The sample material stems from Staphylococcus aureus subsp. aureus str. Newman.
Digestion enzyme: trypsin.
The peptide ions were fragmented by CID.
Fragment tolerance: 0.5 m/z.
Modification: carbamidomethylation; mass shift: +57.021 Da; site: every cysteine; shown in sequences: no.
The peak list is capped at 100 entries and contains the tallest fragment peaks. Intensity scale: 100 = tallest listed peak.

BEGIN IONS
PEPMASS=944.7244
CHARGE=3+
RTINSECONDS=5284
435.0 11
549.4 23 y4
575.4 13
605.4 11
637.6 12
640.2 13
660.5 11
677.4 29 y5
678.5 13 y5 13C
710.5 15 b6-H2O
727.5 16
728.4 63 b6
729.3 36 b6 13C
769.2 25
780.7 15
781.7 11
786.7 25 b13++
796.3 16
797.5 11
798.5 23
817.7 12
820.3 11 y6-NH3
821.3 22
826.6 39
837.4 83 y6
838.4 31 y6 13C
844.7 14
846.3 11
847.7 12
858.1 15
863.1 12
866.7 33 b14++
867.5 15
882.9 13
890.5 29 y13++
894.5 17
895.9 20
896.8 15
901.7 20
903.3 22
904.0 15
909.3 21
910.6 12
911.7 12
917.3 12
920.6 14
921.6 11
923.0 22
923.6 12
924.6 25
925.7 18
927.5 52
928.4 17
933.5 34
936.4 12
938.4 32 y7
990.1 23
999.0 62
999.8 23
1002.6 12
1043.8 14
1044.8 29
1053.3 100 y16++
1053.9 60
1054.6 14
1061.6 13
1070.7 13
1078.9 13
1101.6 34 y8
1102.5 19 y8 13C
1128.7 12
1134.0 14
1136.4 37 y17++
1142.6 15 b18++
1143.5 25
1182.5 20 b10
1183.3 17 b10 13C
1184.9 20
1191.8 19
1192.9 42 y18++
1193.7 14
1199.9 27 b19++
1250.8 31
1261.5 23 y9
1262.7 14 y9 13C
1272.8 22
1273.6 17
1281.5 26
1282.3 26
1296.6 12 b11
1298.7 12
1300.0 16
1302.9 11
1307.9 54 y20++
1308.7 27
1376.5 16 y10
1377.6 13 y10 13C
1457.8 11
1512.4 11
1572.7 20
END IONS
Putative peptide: FADDLR[Label:13C(6)15N(4)]PLDENCDCYTCQNYSR[Label:13C(6)15N(4)]
Conf.: 0.99
Molecular formula: C103[13C]12H170N26[15N]8O43S3; Calculated mass: 2831.1489 Da; Mass error: +0.9 ppm; Backbone bonds with an ion: 15 of 21; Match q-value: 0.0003; Taxon: Staphylococcus aureus